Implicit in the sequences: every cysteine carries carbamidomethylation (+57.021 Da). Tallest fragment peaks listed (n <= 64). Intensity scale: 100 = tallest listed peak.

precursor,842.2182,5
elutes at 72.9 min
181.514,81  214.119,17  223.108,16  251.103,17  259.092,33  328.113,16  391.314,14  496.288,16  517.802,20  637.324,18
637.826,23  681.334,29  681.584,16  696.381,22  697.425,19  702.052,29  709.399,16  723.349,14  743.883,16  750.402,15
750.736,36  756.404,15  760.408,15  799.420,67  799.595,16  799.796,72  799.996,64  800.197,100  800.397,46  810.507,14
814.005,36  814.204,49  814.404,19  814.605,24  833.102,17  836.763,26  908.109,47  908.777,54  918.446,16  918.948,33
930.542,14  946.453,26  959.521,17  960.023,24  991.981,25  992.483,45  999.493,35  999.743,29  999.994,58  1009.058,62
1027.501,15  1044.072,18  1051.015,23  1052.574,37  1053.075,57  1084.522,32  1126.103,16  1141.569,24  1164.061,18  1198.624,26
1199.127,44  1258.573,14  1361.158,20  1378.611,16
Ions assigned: 918.45 is y15++, 991.98 is y16++ +F, 1027.50 is y17++ +A, 1084.52 is y18++ +N, 723.35 is y18+++, 799.60 is y34^5, 214.12 is b3 +AAA, 709.40 is b7, 743.88 is b14++, 1361.16 is b25++, 918.95 is y15++ 13C, 992.48 is y16++ 13C
Sequence: AAAPLERPPPEELDPDDLLNAFFSDLKEVDRDNEVNR
Certainty: 60%
Alternatives: none
Neutral mass: 4206.055 Da

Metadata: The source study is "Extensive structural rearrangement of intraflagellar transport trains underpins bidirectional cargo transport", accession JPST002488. The material is from Chlamydomonas reinhardtii. Experimental condition: strain: CC-4422 (dhc1b-3, mt+); genotype: dhc1b-3 temperature-sensitive dynein-2 heavy chain mutant; material: cilia; treatment: 34 °C for 10 hours, in situ DSSO cross-linking; medium: Tris-acetate-phosphate (TAP); extract: DSSO cross-linked peptides, size exclusion chromatography fraction; fraction: SEC B2. Digestion protease: trypsin. Instrument of acquisition: Orbitrap Eclipse.